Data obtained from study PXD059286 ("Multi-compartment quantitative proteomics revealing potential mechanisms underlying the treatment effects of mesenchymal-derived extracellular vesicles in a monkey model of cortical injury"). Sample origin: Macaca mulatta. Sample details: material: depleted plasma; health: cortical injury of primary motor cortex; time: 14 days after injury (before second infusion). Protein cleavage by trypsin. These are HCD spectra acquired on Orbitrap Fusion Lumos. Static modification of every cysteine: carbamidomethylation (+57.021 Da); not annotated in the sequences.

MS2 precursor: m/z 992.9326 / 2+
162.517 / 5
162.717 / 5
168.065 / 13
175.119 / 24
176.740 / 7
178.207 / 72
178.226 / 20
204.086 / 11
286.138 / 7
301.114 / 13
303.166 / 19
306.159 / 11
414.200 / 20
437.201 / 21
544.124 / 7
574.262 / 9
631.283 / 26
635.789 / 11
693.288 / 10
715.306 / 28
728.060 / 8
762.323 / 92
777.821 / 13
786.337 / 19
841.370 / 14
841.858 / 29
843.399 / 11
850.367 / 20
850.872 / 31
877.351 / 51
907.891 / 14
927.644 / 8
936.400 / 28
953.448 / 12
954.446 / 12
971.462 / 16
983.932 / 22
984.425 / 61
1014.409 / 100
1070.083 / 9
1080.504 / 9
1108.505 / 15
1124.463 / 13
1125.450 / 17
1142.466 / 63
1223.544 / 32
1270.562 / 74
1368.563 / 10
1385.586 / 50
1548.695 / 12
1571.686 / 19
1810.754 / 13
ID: IGDQWDKQHDMGHMMR
Match confidence: firm
Alternative assignments: none close
Calculated monoisotopic mass: 1983.8502 Da | Precursor mass error: +0.2 ppm | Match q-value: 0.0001 | Source protein: Fibronectin (FN1, G7N8U7) | Location: 480-495 | Species: Macaca mulatta | Neutral mass: 1983.851 Da | Order not shown by the fragments: none
What each peak is: 1014.41 y8 | 762.32 y6 | 1270.56 y10 | 1142.47 y9 | 984.43 precursor-NH3²⁺ | 877.35 y7 | 1385.59 y11 | 1223.54 b10 | 850.87 y13²⁺ 13C | 841.86 y13-NH3²⁺ | 936.40 y15²⁺ | 715.31 b6 | 631.28 y5 | 175.12 y1 | 983.93 precursor-H2O²⁺ | 437.20 y3 | 850.37 y13²⁺ | 414.20 b4 | 786.34 y12²⁺ | 1571.69 y12 | 1125.45 y9-NH3 | 971.46 b8 | 1108.51 b9 | 907.89 y14²⁺ | 841.37 y13-H2O²⁺ | 1124.46 y9-H2O | 301.11 internal GDQ | 777.82 y12-NH3²⁺ | 1810.75 b15 | 954.45 b8-NH3 | 953.45 b8-H2O | 843.40 b7 | 635.79 y10²⁺ | 306.16 y2 | 1368.56 y11-NH3 | 693.29 y11²⁺ | 574.26 y4 | 286.14 b3